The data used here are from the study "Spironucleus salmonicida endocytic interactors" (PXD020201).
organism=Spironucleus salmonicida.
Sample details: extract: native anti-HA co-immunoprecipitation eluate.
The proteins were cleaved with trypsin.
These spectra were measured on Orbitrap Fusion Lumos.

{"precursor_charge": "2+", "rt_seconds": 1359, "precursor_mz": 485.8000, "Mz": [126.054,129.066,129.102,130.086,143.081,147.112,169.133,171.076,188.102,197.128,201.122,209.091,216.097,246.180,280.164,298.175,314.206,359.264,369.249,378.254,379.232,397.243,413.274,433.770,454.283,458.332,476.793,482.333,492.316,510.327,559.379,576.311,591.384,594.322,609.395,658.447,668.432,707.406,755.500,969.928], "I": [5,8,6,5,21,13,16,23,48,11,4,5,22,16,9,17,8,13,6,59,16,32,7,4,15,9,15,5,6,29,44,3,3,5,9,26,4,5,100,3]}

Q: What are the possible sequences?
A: NTPVTVIVK
Est. probability: 0.99

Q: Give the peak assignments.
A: 129.102 y1-H2O+, 130.086 y1-NH3+, 147.112 y1+, 169.133 int PV-CO, 188.102 a2+, 197.128 int PV, 201.122 int VT, 216.097 b2+, 246.180 y2+, 280.164 int TPV-H2O, 298.175 int TPV, 314.206 int TVI, 359.264 y3+, 369.249 y7-H2O++, 378.254 y7++, 397.243 int PVTV, 413.274 int VTVI, 458.332 y4+, 476.793 precursor-H2O++, 510.327 int PVTVI, 559.379 y5+, 594.322 b6-H2O+, 609.395 int PVTVIV, 658.447 y6+, 707.406 b7-H2O+, 755.500 y7+

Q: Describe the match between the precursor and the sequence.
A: Calculated m/z: 485.8002; error: -0.4 ppm.

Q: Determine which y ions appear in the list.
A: y1, y2, y3, y4, y5, y6 and y7.

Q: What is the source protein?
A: RNA binding motif-containing protein (SS50377_14208, V6LLT1), residues 82 to 90.